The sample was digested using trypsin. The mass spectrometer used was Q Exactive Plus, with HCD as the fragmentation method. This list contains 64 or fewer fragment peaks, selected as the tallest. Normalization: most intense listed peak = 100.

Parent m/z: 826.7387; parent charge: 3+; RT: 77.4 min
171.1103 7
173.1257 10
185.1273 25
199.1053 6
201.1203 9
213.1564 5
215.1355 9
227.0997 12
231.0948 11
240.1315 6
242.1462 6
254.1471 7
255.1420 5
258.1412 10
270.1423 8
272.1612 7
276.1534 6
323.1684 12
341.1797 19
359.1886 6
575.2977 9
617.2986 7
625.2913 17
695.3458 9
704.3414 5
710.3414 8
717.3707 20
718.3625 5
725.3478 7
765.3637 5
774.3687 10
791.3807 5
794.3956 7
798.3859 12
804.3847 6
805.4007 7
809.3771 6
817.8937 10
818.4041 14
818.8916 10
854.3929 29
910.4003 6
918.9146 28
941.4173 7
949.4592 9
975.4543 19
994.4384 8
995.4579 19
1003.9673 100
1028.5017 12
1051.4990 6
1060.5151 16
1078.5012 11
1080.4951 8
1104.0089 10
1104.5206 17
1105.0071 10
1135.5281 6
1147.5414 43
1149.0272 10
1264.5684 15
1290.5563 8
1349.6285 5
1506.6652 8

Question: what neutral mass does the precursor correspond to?
Neutral mass: 2477.194 Da; formula: (m/z − 1.00728) × 3.

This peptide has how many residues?
A total of 23 residues.

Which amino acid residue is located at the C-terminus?
It is arginine (R).

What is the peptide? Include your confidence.
AISSIGLEC[Carbamidomethyl]QSVTSRGDLATC[Carbamidomethyl]PR (high)

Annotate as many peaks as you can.
y6 = 717.3707, y11^2 = 617.2986, y13^2 = 710.3414, y14^2 = 774.3687, y15^2 = 854.3929, y16^2 = 918.9146, y17^2 = 975.4543, y18^2 = 1003.9673, y19^2 = 1060.5151, y21^2 = 1147.5414, b2 = 185.1273, b3 = 272.1612, b4 = 359.1886, b21^2 = 1104.0089, y2-NH3 = 255.1420, y9-NH3 = 1028.5017, y14-H2O^2 = 765.3637, y16-NH3^2 = 910.4003, y18-NH3^2 = 995.4579, y19-H2O^2 = 1051.4990, b3-H2O = 254.1471, b4-H2O = 341.1797, internal IG = 171.1103, internal IS-CO = 173.1257, internal IS = 201.1203, internal SIG-H2O = 240.1315, internal SIG = 258.1412

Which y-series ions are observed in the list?
y6, y11, y13, y14, y15, y16, y17, y18, y19 and y21.